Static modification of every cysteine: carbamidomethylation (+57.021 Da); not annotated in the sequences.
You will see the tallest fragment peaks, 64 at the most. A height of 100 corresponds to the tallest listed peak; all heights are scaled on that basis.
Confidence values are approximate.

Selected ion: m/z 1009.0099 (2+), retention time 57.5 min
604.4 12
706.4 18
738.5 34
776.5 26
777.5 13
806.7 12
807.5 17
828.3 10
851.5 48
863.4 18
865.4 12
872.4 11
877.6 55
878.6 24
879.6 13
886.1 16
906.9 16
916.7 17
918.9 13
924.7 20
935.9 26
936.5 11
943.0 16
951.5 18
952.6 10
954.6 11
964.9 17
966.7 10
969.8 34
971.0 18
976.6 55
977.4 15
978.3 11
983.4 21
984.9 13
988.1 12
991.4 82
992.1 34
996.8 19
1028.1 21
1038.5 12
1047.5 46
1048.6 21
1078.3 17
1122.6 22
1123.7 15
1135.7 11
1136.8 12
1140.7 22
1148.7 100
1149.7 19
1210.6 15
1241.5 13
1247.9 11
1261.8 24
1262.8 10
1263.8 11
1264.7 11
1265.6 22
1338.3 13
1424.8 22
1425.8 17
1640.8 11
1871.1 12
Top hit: GEFTGTYITAVTATSNE(+14.02)IK
Match probability: 80%
Other contenders: something unlisted (confidence 20%)
Precursor neutral mass: 2016.005 Da
Fragment ions:
604.4: y5
776.5: y7
877.6: y8
976.6: y9
1047.5: y10
1148.7: y11
1261.8: y12
1424.8: y13
1140.7: b11
1241.5: b12
1871.1: b18
851.5: b8-H2O
1122.6: b11-H2O
777.5: y7 13C
878.6: y8 13C
1048.6: y10 13C
1123.7: b11-H2O 13C
1149.7: y11 13C
1262.8: y12 13C
1425.8: y13 13C

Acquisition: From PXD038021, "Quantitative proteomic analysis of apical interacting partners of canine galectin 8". The biological source of the sample is Canis lupus familiaris. Sample conditions: treatment: GST-galectin 8 pull-down; extract: apical biotinylation and two-step affinity purification. The digesting enzyme was trypsin. Which instrument and fragmentation? LTQ Orbitrap Elite and CID. Expect fragment mass errors of up to 0.5 m/z.